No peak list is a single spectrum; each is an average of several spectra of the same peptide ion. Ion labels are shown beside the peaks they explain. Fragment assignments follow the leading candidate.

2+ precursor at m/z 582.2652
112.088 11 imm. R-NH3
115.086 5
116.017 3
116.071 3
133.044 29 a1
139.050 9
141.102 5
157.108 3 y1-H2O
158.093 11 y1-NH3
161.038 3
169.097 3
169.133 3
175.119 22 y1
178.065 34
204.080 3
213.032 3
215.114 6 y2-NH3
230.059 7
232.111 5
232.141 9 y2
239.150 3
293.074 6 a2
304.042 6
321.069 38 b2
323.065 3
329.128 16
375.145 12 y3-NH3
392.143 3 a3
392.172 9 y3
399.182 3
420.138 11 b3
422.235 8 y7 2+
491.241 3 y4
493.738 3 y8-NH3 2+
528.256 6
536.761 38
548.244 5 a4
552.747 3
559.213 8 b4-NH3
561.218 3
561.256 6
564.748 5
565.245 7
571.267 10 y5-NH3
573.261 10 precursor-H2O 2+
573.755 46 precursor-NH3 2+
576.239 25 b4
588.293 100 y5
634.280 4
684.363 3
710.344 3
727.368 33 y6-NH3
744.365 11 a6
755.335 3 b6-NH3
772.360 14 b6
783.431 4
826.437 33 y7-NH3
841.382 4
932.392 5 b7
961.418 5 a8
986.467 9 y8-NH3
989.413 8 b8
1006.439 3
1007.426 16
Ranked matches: {"C[Carbamidomethyl]C[Carbamidomethyl]VRPVC[Carbamidomethyl]GR": "99%"}
PTMs: carbamidomethylation on C1, carbamidomethylation on C2 and carbamidomethylation on C7; Cleavages seen: 7 of 8; Order taken from the database: none

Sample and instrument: The material is from Homo sapiens. Precursor fragmentation: HCD.